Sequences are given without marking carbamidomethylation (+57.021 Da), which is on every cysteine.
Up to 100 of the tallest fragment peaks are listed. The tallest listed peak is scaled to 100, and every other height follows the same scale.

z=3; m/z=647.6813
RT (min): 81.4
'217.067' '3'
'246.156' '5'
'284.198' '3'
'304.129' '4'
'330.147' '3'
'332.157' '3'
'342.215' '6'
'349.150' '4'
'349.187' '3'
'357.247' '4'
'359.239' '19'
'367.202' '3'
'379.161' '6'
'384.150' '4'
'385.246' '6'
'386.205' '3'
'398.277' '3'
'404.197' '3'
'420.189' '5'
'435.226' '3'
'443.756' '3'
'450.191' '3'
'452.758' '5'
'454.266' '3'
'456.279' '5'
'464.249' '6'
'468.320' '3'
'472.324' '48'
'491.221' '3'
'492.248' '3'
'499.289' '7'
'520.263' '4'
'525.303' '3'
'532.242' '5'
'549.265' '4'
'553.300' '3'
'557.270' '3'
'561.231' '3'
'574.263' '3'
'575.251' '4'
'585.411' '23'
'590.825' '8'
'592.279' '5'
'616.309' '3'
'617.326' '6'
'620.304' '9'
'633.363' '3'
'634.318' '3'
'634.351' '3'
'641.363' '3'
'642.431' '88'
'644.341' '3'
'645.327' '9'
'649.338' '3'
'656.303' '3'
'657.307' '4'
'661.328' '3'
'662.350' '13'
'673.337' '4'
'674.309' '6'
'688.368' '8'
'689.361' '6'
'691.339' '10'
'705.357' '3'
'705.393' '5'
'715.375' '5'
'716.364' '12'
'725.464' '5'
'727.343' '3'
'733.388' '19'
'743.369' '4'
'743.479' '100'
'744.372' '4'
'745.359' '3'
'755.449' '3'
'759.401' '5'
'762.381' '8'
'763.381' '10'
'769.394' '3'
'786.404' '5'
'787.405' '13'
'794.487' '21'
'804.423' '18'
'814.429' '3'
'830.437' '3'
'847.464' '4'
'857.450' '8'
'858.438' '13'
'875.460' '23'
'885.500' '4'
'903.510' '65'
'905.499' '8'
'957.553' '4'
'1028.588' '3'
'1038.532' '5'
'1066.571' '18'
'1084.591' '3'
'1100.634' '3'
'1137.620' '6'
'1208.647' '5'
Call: LGLTNYAAAYCTGLLLAR (99%)
Mods: only the fixed ones; Chemical formula: C87H141N23O25S; Calculated monoisotopic mass: 1940.0190 Da; Precursor error: +1.6 ppm; Intensity explained: 68%; Cleavages seen: 14 of 17; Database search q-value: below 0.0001; Observed mass: 1940.022 Da
Peak identities:
  246.156 y2
  359.239 y3
  472.324 y4
  585.411 y5
  642.431 y6
  743.479 y7
  903.510 y8
  1066.571 y9
  1137.620 y10
  1208.647 y11
  284.198 b3
  385.246 b4
  499.289 b5
  662.350 b6
  733.388 b7
  804.423 b8
  875.460 b9
  1038.532 b10
  342.215 y3-NH3
  725.464 y7-H2O
  885.500 y8-H2O
  644.341 b6-H2O
  645.327 b6-NH3
  715.375 b7-H2O
  716.364 b7-NH3
  786.404 b8-H2O
  787.405 b8-NH3
  857.450 b9-H2O
  858.438 b9-NH3
  357.247 a4
  705.393 a7
  847.464 a9
  349.150 internal NYA
  379.161 internal TNY
  386.205 internal GLTN
  420.189 internal NYAA
  492.248 internal LTNY

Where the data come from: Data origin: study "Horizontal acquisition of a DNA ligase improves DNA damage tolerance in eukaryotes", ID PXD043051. The sample material stems from Adineta vaga. The protease here was trypsin. The instrument was timsTOF Pro.